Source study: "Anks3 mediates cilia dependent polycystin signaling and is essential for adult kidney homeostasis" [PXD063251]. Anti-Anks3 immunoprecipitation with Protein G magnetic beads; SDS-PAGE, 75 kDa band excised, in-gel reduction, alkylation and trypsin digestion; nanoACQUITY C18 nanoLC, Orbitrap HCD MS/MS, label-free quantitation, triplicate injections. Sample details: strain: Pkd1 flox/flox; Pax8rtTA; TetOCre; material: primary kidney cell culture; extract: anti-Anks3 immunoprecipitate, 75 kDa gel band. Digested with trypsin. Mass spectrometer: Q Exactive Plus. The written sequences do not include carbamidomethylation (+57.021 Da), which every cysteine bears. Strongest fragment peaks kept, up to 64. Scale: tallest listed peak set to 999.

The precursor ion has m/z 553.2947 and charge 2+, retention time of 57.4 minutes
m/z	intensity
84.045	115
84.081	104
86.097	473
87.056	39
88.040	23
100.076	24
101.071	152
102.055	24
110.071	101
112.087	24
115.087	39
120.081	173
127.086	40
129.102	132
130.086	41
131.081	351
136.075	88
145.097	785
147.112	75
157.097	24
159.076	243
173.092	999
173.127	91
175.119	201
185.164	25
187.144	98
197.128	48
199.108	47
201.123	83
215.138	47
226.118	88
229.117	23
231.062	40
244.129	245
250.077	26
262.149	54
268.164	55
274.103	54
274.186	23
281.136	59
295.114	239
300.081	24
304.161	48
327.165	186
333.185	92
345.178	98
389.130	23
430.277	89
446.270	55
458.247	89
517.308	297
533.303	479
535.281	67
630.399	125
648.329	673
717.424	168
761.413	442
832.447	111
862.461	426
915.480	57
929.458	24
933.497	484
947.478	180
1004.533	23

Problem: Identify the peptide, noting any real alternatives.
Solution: TAATIDSLASR (secure)

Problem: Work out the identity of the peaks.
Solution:
173.092 b2
145.097 a2
648.329 y6
933.497 y9
533.303 y5
86.097 L/I immonium
761.413 y7
862.461 y8
131.081 int. AS-CO
244.129 b3
159.076 int. AS
175.119 y1
327.165 b4-H2O
187.144 int. TI-CO
345.178 b4
333.185 y3
173.127 int. SL-CO
458.247 y9-H2O²⁺
226.118 b3-H2O
201.123 int. SL
915.480 y9-H2O
446.270 y4
262.149 y2
197.128 int. TI-H2O
215.138 int. TI
112.087 R-NH3 immonium
1004.533 y10
88.040 D immonium
229.117 int. ID

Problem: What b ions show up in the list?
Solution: b2, b3 and b4.

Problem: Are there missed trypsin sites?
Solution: None present.

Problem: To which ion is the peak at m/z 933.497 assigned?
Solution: What appears at m/z 933.497 is y9, namely the last 9 residues (ATIDSLASR), charge 1+.

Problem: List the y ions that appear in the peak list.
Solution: y1, y2, y3, y4, y5, y6, y7, y8, y9 and y10.